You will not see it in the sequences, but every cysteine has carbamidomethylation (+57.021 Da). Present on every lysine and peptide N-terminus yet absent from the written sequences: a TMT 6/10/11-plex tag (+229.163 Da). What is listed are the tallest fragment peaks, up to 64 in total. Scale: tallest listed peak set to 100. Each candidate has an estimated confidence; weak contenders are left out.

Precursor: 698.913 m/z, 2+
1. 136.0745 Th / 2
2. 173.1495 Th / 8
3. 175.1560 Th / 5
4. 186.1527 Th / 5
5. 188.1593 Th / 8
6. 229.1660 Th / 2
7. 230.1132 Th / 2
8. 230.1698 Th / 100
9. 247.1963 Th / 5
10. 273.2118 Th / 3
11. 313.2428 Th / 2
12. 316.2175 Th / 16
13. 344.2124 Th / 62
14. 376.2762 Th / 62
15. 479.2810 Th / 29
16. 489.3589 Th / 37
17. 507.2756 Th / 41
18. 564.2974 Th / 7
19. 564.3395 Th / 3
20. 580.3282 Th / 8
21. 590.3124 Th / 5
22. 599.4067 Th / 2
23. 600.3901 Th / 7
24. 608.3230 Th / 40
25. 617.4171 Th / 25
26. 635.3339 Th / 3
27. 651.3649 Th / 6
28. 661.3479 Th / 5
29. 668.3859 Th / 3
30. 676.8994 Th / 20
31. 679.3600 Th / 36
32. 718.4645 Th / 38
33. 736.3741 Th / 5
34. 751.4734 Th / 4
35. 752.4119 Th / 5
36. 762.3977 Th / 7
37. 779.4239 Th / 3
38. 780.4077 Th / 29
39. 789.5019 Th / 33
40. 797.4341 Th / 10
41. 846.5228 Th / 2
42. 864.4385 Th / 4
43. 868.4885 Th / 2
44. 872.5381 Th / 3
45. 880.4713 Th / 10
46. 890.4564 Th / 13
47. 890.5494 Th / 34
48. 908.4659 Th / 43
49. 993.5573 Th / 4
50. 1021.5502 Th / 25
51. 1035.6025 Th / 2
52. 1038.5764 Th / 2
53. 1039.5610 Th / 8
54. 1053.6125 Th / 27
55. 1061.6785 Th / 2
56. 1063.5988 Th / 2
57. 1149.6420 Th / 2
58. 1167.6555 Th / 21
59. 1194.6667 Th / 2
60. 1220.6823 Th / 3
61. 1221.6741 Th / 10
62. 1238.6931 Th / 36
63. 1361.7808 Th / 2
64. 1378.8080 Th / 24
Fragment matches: tag ion (230.1698), b1 (344.2124), y1 (376.2762), b6 (908.4659), b2 (507.2756), b3 (608.3230), y4 (718.4645), y2 (489.3589), b4 (679.3600), y6 (890.5494), y5 (789.5019), a2 (479.2810), b5 (780.4077), y7 (1053.6125), b7 (1021.5502), y3 (617.4171), a1 (316.2175), b6-H2O (890.4564), a6 (880.4713), a3 (580.3282), b5-H2O (762.3977), y3-NH3 (600.3901), a4 (651.3649), b4-H2O (661.3479), a5 (752.4119), b3-H2O (590.3124), a7 (993.5573), y6-H2O (872.5381), y3-H2O (599.4067), internal-TQ (230.1132), imm. Y (136.0745), y7-H2O (1035.6025)
Putative IDs:
#1 NYTATQLK - very high
Modified residues: only the fixed ones | Formula: C57[13C]8H107N13[15N]2O18 | Theoretical neutral mass: 1395.8128 Da | Share of listed intensity explained: 78% | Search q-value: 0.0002 | Measured neutral mass: 1395.811 Da | Residues whose order the peaks leave open: none

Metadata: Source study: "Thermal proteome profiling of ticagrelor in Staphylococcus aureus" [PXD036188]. In terms of species, the sample is from Staphylococcus aureus. Sample conditions: tmt mix: ticagrelor doses and temperatures (2D thermal proteome profiling). The protease used was trypsin. Which instrument? Q Exactive.